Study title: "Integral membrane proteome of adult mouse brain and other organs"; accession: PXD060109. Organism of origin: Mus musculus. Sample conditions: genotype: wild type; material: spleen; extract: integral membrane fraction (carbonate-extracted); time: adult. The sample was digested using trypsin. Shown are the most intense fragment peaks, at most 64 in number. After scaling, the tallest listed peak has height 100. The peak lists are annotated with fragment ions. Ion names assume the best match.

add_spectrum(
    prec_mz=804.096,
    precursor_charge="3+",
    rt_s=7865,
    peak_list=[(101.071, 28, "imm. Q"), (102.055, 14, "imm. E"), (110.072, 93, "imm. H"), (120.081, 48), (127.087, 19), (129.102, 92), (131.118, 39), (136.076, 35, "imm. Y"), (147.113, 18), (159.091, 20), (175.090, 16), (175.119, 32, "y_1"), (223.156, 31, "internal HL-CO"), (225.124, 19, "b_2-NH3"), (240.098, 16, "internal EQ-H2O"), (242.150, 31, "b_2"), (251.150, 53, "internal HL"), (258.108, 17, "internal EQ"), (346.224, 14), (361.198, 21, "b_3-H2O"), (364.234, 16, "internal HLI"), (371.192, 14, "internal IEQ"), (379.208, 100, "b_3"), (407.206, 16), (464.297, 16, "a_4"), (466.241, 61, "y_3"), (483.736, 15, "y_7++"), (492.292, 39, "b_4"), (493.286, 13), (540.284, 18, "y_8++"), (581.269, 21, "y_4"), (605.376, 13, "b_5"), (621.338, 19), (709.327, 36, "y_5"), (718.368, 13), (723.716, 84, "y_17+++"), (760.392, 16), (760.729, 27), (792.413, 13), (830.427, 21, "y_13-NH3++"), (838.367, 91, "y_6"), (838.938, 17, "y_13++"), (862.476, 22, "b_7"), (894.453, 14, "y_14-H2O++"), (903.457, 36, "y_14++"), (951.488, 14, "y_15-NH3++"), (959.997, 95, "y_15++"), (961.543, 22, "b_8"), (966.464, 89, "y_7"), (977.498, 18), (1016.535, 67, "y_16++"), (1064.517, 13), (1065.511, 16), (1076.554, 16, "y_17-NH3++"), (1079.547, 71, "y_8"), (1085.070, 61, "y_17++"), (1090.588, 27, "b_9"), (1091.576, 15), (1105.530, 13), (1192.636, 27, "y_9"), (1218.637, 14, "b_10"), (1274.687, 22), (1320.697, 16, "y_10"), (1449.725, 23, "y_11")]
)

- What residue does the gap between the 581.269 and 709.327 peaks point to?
  The match is glutamine (Q): gap 128.058, residue mass 128.059.

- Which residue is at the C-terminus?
  It is arginine (R).

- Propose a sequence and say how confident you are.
  LQHLIEQVEQILKEQDYQR
Assignment confidence: 99%